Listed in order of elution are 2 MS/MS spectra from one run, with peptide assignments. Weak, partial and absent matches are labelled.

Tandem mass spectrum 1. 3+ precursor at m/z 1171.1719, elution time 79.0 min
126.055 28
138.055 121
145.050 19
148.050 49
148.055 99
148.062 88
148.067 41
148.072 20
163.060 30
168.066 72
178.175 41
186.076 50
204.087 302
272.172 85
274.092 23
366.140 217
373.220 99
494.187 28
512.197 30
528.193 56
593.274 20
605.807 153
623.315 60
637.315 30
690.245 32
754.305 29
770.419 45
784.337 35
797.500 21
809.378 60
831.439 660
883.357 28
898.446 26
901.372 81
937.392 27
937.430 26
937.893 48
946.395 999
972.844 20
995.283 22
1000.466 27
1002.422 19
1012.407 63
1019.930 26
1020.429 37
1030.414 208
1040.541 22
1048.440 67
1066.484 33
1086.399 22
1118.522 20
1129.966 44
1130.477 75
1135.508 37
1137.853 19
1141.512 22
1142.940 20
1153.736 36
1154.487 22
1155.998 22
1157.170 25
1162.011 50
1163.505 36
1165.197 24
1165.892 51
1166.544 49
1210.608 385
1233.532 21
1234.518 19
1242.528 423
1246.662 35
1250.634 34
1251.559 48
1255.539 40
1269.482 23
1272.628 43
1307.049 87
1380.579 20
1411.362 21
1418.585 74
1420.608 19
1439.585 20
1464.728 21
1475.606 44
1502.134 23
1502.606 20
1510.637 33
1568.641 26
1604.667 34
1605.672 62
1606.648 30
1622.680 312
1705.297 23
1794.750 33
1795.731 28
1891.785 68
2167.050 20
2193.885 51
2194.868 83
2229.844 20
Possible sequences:
1. IYDNPYFEPQYGFPPEEDEDEQGESYTPR (0.55)
Fragment assignments:
272.172,y2
373.220,y3
623.315,y5
809.378,y7
937.430,y8
1066.484,y9
1163.505,y10-H2O

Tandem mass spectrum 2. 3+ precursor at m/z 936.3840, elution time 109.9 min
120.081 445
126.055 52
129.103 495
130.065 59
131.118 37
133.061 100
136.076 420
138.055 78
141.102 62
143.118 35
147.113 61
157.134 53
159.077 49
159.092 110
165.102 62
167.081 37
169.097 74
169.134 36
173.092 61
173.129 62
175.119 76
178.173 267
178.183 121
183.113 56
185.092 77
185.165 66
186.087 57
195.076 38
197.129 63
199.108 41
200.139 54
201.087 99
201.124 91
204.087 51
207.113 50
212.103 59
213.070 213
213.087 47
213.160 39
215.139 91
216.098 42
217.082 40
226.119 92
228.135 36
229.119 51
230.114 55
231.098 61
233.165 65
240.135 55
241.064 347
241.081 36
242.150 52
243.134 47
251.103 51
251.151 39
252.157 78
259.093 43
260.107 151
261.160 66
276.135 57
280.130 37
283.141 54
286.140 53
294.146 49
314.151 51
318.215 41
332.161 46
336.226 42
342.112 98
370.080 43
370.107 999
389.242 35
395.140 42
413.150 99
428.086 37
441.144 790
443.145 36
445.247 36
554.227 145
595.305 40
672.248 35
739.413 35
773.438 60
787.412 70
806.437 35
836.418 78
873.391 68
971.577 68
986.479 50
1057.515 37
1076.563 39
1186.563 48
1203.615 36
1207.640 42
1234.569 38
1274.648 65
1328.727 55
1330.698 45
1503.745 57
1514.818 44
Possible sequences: unknown

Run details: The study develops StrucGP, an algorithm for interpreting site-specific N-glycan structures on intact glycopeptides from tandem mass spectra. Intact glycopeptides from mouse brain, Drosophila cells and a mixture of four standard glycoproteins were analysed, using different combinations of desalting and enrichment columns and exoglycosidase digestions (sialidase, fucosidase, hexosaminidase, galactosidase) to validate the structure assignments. Conditions of this sample: organism: Mus musculus; material: brain; treatment: hexosaminidase. The proteins had been digested by trypsin. The instrument was Orbitrap Fusion Lumos, and the fragmentation method was HCD.